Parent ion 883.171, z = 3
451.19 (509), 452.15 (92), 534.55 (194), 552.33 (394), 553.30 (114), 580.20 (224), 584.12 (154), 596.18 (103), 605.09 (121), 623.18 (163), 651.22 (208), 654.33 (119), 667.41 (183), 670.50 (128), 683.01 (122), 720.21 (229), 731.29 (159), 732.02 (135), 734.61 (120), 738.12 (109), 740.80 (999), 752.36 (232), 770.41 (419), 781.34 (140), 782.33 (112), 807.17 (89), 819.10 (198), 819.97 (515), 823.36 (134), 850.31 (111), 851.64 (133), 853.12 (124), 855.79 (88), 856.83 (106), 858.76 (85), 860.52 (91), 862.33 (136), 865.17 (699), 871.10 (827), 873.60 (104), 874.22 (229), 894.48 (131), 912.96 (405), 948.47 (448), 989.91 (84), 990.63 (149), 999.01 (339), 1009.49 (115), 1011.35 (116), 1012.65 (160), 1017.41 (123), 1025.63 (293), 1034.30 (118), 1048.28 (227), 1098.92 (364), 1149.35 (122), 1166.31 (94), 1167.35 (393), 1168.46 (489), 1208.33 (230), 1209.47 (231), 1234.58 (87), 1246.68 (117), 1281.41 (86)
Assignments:
y(1) 451.19
y(1) isotope 452.15
y(2) 580.20
y(3) 651.22
b(7)^2 670.50
y(4) 752.36
b(9)^2 770.41
b(10)^2 819.97
y(5) 823.36
b(2) 850.31
y(14)^2 871.10
y(6) 894.48
b(12)^2 912.96
b(13)^2 948.47
b(14)^2 999.01
y(7) 1009.49
b(15)-H2O^2 1025.63
b(16)^2 1098.92
Top candidate: [TMTpro]-LK[TMTpro]GETTTEAVDAATAEK[TMTpro], very strong
Formula: C96[13C]21H198N22[15N]6O39
Theoretical neutral mass: 2646.4898 Da
Explained intensity: 39%
Bond coverage: 11 of 16
Source protein: Immunoglobulin G-binding protein G (spg, P06654)
Position in protein: 238-254
Taxon: Streptococcus sp.
Observed mass: 2646.491 Da

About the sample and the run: The origin of the sample is Mus musculus. Conditions of this sample: strain: E14 embryonic stem cells, DPY30-mAID; material: cells; extract: immunoprecipitate; mixed conditions: vehicle (DMSO) 0 h and auxin 8 h; anti-RNA polymerase II and IgG control pull-downs. The digest was prepared with trypsin. Which instrument and fragmentation? Orbitrap Fusion Lumos and CID. Fragment masses are of low resolution, good to about 0.5 m/z.